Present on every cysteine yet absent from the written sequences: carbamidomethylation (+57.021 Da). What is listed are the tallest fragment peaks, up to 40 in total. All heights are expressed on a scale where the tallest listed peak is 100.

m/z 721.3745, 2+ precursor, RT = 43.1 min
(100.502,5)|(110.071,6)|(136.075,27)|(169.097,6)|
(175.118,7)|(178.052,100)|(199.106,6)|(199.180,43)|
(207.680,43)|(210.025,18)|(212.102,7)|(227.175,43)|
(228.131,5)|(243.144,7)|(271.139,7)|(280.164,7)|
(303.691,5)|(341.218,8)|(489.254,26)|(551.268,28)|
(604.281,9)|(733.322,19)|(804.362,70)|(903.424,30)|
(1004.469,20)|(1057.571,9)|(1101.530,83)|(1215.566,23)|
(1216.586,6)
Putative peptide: LLNPTVAEDGWAR (99%)
Intensity explained: 63%
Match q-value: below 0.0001
From protein: Glutamate dehydrogenase (RAM_35035, A0A9R0UC81)
Measured neutral mass: 1440.734 Da
Order not shown by the fragments: G10-A12
Assignments:
175.12  y1
489.25  y4
604.28  y5
733.32  y6
804.36  y7
903.42  y8
1004.47  y9
1101.53  y10
551.27  y10²⁺
1215.57  y11
227.18  b2
341.22  b3
199.18  a2
199.11  int. PT
212.10  int. NP

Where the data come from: The analysed material came from Amycolatopsis mediterranei S699. enzyme=trypsin. Instrument used: Q Exactive.